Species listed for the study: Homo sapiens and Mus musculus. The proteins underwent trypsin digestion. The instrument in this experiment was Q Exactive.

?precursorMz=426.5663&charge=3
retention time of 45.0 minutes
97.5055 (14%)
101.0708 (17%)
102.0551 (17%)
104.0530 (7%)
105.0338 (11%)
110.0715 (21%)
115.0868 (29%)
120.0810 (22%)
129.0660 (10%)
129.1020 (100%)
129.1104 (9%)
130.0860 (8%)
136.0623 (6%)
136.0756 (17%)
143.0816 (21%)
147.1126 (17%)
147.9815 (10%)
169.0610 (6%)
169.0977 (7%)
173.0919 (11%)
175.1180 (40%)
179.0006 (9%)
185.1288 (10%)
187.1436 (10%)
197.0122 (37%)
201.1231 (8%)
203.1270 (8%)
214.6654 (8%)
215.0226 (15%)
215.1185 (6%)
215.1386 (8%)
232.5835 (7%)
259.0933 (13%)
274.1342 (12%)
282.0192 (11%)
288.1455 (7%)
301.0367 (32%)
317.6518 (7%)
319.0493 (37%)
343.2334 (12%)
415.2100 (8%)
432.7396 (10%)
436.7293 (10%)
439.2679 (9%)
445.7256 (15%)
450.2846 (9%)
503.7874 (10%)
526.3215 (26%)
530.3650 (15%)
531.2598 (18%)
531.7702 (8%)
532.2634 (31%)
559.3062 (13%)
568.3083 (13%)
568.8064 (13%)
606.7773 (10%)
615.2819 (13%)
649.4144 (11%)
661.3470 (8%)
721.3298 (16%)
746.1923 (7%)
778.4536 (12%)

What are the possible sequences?
AAEEVEAKFKR
Confidence: firm, 99%

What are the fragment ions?
m/z 175.12: y1 +R
m/z 450.28: y3 +FK
m/z 649.41: y5 +AK
m/z 778.45: y6 +E
m/z 439.27: y7^2 +V
m/z 503.79: y8^2 +E
m/z 568.31: y9^2 +E
m/z 143.08: b2 +AA
m/z 559.31: y9-H2O^2
m/z 115.09: a2
m/z 102.06: imm(E)
m/z 120.08: imm(F)
m/z 568.81: y9^2 M+1

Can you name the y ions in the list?
y1, y3, y5, y6, y7, y8 and y9.

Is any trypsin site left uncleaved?
The peptide has 2, after K8 and K10.